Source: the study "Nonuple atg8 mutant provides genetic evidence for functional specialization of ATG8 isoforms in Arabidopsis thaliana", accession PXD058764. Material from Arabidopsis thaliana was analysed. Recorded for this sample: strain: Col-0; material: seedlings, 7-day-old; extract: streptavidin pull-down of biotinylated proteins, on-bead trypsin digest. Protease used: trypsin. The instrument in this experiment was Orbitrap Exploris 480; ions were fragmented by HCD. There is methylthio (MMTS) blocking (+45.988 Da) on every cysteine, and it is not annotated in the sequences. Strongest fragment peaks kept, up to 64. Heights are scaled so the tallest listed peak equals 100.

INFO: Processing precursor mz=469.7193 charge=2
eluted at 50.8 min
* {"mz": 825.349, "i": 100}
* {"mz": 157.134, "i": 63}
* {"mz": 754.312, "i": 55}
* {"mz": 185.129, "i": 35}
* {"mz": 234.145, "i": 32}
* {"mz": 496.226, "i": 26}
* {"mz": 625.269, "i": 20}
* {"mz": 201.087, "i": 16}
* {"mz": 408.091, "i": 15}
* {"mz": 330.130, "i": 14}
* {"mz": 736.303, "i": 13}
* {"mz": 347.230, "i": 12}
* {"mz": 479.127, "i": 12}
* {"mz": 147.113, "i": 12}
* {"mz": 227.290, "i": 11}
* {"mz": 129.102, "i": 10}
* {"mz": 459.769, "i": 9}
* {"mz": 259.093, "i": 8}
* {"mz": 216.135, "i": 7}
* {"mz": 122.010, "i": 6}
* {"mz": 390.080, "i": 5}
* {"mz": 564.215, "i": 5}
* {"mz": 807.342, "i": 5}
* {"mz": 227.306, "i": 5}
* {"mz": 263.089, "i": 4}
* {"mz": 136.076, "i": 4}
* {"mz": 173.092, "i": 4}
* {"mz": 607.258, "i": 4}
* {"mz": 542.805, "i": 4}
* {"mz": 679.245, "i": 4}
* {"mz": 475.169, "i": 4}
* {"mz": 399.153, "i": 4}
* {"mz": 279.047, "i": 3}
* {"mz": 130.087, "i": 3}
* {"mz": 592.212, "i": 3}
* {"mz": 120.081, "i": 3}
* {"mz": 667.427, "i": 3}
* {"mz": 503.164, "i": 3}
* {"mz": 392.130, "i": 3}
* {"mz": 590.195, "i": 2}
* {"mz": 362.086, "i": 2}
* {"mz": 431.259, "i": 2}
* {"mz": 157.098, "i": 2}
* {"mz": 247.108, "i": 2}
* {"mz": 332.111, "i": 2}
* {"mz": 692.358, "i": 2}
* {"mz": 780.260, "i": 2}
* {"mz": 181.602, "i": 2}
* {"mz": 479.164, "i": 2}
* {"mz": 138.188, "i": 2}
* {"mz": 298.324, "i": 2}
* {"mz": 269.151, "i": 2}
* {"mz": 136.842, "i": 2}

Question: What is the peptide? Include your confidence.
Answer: IAEECLSK
Assignment confidence: 99%
Competing matches: none found

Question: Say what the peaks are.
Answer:
| m/z | ion |
|---|---|
| 825.35 | y7 |
| 157.13 | a2 |
| 754.31 | y6 |
| 185.13 | b2 |
| 234.15 | y2 |
| 496.23 | y4 |
| 625.27 | y5 |
| 201.09 | int. AE |
| 408.09 | int. EEC |
| 330.13 | int. AEE |
| 736.30 | y6-H2O |
| 347.23 | y3 |
| 479.13 | int. AEEC |
| 147.11 | y1 |
| 129.10 | y1-H2O |
| 259.09 | int. EE |
| 216.14 | y2-H2O |
| 390.08 | int. EEC-H2O |
| 564.22 | a5 |
| 807.34 | y7-H2O |
| 263.09 | int. CL |
| 173.09 | int. AE-CO |
| 607.26 | y5-H2O |
| 279.05 | int. EC |
| 130.09 | y1-NH3 |
| 592.21 | b5 |
| 392.13 | int. ECL |
| 479.16 | int. ECLS |